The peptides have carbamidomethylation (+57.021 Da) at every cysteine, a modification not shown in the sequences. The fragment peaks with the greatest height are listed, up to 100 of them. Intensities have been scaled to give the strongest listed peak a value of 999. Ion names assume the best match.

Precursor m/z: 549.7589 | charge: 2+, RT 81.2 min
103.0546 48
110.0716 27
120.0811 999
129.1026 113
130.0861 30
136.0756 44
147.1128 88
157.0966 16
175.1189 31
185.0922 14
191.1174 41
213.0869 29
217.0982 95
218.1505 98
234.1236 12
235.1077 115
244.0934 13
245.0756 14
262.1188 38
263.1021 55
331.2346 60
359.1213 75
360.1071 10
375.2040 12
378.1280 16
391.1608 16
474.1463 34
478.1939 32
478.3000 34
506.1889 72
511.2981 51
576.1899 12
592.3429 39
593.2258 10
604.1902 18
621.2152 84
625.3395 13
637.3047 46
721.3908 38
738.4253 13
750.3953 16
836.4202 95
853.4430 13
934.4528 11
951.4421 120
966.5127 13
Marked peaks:
imm F: 120.0811
y8: 951.4421
a2: 235.1077
y1-H2O: 129.1026
y2: 218.1505
y7: 836.4202
y1: 147.1128
b5: 621.2152
int DEN: 359.1213
int DENF: 506.1889
y3: 331.2346
b2: 263.1021
y5: 592.3429
int NF: 262.1188
y6: 721.3908
y4: 478.3000
int DDEN: 474.1463
y1-NH3: 130.0861
b5-NH3: 604.1902
b3: 378.1280
int ENF: 391.1608
int DE: 245.0756
int EN: 244.0934
int NFI: 375.2040
int NF-CO: 234.1236
Assignment: FDDENFIAK (99%)
Calculated monoisotopic mass: 1097.5029 Da
Precursor error: +0.3 ppm
Intensity explained: 80%
Cleavages seen: 8 of 8
Observed mass: 1097.503 Da

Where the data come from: Digestion was done with trypsin. Instrument = Q Exactive.